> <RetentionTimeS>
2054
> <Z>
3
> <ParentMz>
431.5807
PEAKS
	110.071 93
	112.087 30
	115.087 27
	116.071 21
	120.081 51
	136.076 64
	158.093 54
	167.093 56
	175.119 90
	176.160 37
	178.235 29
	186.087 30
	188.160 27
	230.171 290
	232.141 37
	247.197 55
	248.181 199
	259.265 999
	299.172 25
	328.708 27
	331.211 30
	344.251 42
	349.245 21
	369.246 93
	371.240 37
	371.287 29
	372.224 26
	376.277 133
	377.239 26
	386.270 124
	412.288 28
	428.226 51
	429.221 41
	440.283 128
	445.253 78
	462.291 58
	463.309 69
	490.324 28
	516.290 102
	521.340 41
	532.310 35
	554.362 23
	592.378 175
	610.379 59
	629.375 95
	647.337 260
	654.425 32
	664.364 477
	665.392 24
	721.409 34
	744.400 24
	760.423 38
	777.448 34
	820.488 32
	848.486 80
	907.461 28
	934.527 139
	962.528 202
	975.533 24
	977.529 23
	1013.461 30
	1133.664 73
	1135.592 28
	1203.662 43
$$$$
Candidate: [+229.1629]-RYDLANVGR, 99%
Chemical formula: C53[13C]4H94N17[15N]O16 | Calculated mass: 1291.7200 Da | Mass error: +0.2 ppm | Matched intensity: 45% | Cleavages seen: 8 of 8 | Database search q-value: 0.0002 | Protein match: DNA-directed RNA polymerase subunit beta (rpoB, P37870) | Position in protein: 264-272 | Neutral mass: 1291.720 Da | Residues whose order the peaks leave open: none
Matched peaks: 664.364 b3; 230.171 tag ion; 647.337 b3-17; 962.528 b6; 934.527 a6; 386.270 b1; 516.290 y5; 629.375 y6; 175.119 y1; 848.486 b5; 445.253 y4; 136.076 Imm-Y; 158.093 y1-17; 428.226 y4-17; 521.340 a2; 760.423 b4-17; 232.141 y2; 532.310 b2-17; 777.448 b4; 820.488 a5; 331.211 y3; 112.087 Imm-R-17; 907.461 y8; 299.172 int(LAN); 744.400 y7

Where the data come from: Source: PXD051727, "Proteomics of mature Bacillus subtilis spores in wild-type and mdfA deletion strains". The sample was obtained from Bacillus subtilis PY79. Sample details: strain: PY79; material: mature spores; extract: high pH reversed-phase peptide fraction; fraction: 7. The proteins were cleaved with trypsin. What were the spectra measured on? Orbitrap Fusion.